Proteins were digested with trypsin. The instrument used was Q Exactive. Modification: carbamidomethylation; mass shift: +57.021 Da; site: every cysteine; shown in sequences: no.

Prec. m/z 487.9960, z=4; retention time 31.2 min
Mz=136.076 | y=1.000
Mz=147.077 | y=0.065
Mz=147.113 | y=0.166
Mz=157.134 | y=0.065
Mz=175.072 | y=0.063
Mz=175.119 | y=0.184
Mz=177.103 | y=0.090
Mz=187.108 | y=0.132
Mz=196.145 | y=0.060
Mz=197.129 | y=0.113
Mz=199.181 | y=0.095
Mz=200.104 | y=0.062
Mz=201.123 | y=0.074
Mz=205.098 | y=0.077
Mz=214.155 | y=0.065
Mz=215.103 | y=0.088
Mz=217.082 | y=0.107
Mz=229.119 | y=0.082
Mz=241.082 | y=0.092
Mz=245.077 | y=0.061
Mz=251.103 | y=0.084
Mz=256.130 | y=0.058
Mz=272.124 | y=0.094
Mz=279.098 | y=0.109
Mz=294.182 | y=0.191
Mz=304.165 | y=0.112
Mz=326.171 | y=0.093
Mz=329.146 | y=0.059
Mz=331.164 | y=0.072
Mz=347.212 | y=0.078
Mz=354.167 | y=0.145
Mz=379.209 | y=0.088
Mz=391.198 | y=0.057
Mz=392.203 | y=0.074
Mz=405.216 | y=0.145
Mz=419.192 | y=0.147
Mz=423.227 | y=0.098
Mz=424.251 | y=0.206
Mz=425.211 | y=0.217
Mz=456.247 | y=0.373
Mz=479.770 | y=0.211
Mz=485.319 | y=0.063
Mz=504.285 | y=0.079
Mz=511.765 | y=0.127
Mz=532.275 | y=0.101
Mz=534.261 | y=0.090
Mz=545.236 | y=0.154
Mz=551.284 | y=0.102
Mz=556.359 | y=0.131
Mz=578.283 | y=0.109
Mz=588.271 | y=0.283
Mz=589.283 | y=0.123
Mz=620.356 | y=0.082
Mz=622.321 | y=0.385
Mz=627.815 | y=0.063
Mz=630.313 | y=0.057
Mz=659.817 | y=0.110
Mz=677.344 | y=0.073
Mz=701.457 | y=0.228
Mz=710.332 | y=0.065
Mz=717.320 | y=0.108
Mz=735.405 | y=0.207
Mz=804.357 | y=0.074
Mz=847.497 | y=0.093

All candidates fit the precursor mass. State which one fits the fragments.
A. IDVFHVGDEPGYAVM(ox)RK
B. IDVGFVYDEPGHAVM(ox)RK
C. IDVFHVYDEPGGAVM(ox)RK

Option B: IDVGFVYDEPGHAVM(ox)RK.

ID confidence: high
Annotation: 147.11 (y1), 620.36 (y5), 379.21 (y6++), 456.25 (y8++), 578.28 (y10++), 659.82 (y11++), 229.12 (b2), 532.28 (b5), 485.32 (y4-CH4SO), 556.36 (y5-CH4SO), 347.21 (y6-CH4SO++), 424.25 (y8-CH4SO++), 511.77 (y9-H2O++), 627.82 (y11-CH4SO++), 201.12 (a2), 504.29 (a5), 272.12 (internal-DVG), 304.17 (internal-VGF), 419.19 (internal-DVGF), 136.08 (imm. Y)